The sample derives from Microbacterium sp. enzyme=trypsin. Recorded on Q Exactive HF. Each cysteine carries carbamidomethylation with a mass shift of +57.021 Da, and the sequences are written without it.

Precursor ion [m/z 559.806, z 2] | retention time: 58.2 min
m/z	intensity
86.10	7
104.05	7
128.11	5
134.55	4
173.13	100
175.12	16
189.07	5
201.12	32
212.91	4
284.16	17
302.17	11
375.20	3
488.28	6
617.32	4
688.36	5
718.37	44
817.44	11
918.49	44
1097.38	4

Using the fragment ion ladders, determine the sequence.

Precursor at m/z 559.806 and 2+, hence neutral mass 1117.597 Da.

The y series is read from the C-terminus and starts from water plus a proton (19.018):
y1 175.12: +156.10 = R
y3 375.20: +200.08 = possibly A + E (order not shown)
y4 488.28: +113.08 = L/I
y5 617.32: +129.04 = E
y6 718.37: +101.05 = T
y7 817.44: +99.07 = V
y8 918.49: +101.05 = T
Remaining mass between the last y ion and MH+: 200.11 = possibly L/I + S, or T + V (order not shown)

b ions in order from the N-terminus, measured from a proton (1.007):
b2 201.12: +200.11 = possibly L/I + S, or T + V (order not shown)
b3 302.17: +101.05 = T

Partial sequence: {200.11}TVTEL{200.08}R. Mass does not tell L from I, so L stands for either.

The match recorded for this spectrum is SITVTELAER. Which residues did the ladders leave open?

Gap 200.11 -> SI (200.116)
Gap 200.08 -> AE (200.080)
The whole peptide comes to 1117.598 Da, against 1117.597 measured.

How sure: 99%
Peak identities:
- 86.10: Imm-L/I
- 173.13: a2
- 175.12: y1
- 201.12: b2
- 284.16: b3-H2O
- 302.17: b3
- 375.20: y3
- 488.28: y4
- 617.32: y5
- 718.37: y6
- 817.44: y7
- 918.49: y8